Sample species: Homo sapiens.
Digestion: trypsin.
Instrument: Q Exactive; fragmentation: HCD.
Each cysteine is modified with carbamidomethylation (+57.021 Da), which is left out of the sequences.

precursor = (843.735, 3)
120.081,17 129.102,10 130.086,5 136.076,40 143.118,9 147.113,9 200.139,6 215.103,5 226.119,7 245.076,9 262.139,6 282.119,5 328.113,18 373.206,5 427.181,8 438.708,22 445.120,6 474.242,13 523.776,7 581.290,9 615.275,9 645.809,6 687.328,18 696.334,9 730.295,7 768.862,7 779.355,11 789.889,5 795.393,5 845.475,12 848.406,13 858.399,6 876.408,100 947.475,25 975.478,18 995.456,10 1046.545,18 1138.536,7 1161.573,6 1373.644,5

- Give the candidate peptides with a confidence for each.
  RPCFSSLVVDETYVPPAFSDDK (very high, 99%)

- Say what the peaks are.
  imm. F 120.08; y1-H2O 129.10; y1-NH3 130.09; imm. Y 136.08; y1 147.11; VD internal 215.10; DE internal 245.08; y2 262.14; y8 2+ 438.71; b8 2+ 474.24; b9 2+ 523.78; b10 2+ 581.29; PPAFSD internal 615.28; b11 2+ 645.81; b12-H2O 2+ 687.33; b12 2+ 696.33; b13-H2O 2+ 768.86; y7 779.36; b7 848.41; y8-H2O 858.40; y8 876.41; b8 947.48; y9 975.48; b9 1046.55; y10 1138.54; b10 1161.57; b12-H2O 1373.64

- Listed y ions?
  y1, y2, y7, y8, y9 and y10.

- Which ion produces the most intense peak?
  For m/z 876.408, the assignment is y8: the last 8 residues (PPAFSDDK), charge 1+.

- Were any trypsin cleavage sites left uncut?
  Count: 0.

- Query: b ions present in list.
  b7, b8, b9, b10, b11 and b12.